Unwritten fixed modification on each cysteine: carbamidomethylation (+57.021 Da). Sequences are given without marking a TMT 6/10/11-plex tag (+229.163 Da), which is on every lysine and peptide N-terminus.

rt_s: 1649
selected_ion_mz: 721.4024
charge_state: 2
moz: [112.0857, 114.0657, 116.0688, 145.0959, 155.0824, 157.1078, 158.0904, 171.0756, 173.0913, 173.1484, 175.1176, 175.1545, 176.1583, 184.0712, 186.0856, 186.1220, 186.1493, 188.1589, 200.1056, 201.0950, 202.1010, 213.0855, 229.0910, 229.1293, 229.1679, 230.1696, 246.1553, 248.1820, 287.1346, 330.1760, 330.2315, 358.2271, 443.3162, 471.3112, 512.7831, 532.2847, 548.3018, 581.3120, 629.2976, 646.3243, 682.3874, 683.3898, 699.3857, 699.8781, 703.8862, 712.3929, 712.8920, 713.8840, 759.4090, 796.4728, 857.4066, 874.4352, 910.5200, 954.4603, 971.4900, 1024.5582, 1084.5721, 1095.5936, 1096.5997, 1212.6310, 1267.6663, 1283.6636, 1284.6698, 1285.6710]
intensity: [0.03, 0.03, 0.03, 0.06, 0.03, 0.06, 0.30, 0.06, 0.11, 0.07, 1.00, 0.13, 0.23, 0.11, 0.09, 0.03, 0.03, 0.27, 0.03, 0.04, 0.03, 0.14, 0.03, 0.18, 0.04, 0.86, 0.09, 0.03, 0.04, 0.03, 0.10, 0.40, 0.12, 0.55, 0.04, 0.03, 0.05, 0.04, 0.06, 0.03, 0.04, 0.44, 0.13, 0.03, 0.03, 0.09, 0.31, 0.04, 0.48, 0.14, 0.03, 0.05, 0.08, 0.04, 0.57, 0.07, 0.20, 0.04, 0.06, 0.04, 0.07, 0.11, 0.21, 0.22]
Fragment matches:
m/z 112.0857: imm R-NH3
m/z 145.0959: int. AT-CO
m/z 155.0824: int. AT-H2O
m/z 157.1078: y1-H2O
m/z 158.0904: y1-NH3
m/z 173.0913: int. AT
m/z 175.1176: y1
m/z 186.0856: int. NA
m/z 213.0855: int. PD
m/z 229.0910: int. NN
m/z 229.1293: y2-NH3
m/z 230.1696: whole tag
m/z 246.1553: y2
m/z 287.1346: int. NAT
m/z 330.1760: y3-NH3
m/z 330.2315: a1
m/z 358.2271: b1
m/z 443.3162: a2
m/z 471.3112: b2
m/z 532.2847: y5
m/z 629.2976: y6-NH3
m/z 646.3243: y6
m/z 683.3898: b4
m/z 712.3929: parent-H2O++
m/z 712.8920: parent-NH3++
m/z 759.4090: y7
m/z 796.4728: b5
m/z 857.4066: y8-NH3
m/z 874.4352: y8
m/z 910.5200: b6
m/z 954.4603: y9-NH3
m/z 971.4900: y9
m/z 1024.5582: b7
m/z 1084.5721: y10
m/z 1095.5936: b8
Proposed peptides:
1) QLPDLNNATAR 99%
PTMs: only the fixed ones
Elemental formula: C58[13C]4H105N18[15N]O20
Cleavages seen: 10 of 10
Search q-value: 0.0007
Order not shown by the fragments: none

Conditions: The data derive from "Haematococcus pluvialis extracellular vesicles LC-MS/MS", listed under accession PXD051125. Sample details: organism: Haematococcus pluvialis; material: extracellular vesicles from culture medium; treatment: high light (350 µmol/m2/s) and sodium acetate (45 mM) stress; extract: exosome protein extraction kit, tryptic peptides; method: TMT labelling, HPLC fractionation, LC-MS/MS. Digestion: trypsin.